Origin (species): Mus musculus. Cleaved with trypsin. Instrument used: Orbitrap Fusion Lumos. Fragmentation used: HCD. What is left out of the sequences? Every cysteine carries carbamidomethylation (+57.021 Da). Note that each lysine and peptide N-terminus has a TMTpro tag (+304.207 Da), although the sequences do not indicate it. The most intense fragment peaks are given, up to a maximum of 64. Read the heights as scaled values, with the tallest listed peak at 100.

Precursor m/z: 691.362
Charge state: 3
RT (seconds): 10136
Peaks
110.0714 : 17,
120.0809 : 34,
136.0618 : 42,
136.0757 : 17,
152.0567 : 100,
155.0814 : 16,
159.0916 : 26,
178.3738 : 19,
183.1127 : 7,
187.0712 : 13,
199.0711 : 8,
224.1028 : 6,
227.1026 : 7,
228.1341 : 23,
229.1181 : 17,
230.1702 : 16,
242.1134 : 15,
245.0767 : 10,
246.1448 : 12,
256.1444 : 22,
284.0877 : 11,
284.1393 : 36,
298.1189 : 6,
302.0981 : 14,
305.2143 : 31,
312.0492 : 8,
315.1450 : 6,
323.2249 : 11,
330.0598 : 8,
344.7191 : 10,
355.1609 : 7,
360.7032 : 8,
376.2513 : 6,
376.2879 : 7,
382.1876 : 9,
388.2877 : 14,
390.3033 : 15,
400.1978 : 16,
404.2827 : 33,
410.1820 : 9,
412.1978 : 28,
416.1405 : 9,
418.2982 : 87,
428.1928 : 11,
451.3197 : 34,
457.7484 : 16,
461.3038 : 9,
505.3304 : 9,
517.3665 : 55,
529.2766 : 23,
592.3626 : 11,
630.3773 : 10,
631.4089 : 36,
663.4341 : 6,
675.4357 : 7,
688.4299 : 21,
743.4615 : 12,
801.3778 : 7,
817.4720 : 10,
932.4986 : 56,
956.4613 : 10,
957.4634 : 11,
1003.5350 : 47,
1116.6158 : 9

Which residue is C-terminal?
Valine, symbol V.

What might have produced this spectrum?
IVNGEDAIPGSWPWQV [99%]

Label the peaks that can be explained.
y2 (246.1448); y4 (529.2766); y8 (956.4613); b1 (418.2982); b2 (517.3665); b3 (631.4089); b4 (688.4299); b5 (817.4720); b6 (932.4986); b7 (1003.5350); b8 (1116.6158); y2-H2O (228.1341); y2-NH3 (229.1181); a1 (390.3033); internal PGS-H2O (224.1028); internal PGS (242.1134); internal GED-H2O (284.0877); internal GED (302.0981); internal PWQ (412.1978); internal NGED (416.1405); internal PGSW (428.1928); immonium W (159.0916); whole tag (305.2143); y8 M+1 (957.4634)

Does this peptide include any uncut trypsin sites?
None.

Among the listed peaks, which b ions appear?
b1, b2, b3, b4, b5, b6, b7 and b8.

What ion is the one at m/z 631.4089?
The peak at m/z 631.4089 is the ion b3, which here means the first 3 residues (IVN), charge 1+.